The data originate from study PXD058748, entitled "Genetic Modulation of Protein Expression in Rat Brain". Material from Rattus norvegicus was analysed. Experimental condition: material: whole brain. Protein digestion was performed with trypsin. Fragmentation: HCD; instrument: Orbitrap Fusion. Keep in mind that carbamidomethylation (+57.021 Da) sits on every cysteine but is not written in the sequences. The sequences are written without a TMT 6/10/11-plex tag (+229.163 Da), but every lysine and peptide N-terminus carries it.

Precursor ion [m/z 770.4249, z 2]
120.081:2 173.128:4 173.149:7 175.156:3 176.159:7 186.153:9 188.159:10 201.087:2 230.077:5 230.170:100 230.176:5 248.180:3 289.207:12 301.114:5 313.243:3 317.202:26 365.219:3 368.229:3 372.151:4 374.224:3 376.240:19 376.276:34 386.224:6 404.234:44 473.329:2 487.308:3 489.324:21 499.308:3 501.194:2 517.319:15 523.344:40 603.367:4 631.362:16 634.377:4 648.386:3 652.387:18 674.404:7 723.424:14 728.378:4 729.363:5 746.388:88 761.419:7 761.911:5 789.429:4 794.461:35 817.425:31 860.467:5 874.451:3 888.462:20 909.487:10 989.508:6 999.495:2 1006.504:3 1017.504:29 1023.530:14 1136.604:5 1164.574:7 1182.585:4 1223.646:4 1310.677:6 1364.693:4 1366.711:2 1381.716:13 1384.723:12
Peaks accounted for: 376.276 y1 +K | 523.344 y2 +F | 652.387 y3 +E | 723.424 y4 +A | 794.461 y5 +A | 909.487 y6 +D | 1023.530 y7 +N | 1136.604 y8 +I | 1223.646 y9 +S | 317.202 b1 +S | 404.234 b2 +S | 517.319 b3 +I | 631.362 b4 +N | 746.388 b5 +D | 817.425 b6 +A | 888.462 b7 +A | 1017.504 b8 +E | 1164.574 b9 +F | 634.377 y3-H2O | 1006.504 y7-NH3 | 386.224 b2-H2O | 499.308 b3-H2O | 728.378 b5-H2O | 729.363 b5-NH3 | 999.495 b8-H2O | 289.207 a1 | 376.240 a2 | 489.324 a3 | 603.367 a4 | 789.429 a6 | 860.467 a7 | 989.508 a8 | 761.419 precursor-H2O^2 | 761.911 precursor-NH3^2 | 201.087 AE internal | 230.077 ND internal | 301.114 NDA internal | 372.151 NDAA internal | 120.081 F immonium | 230.170 whole tag
Ranked matches:
  SSINDAAEFK, almost certain, 99%
Elemental formula: C62[13C]8H112N14[15N]2O22
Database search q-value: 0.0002
Species: Rattus norvegicus
Observed mass: 1538.835 Da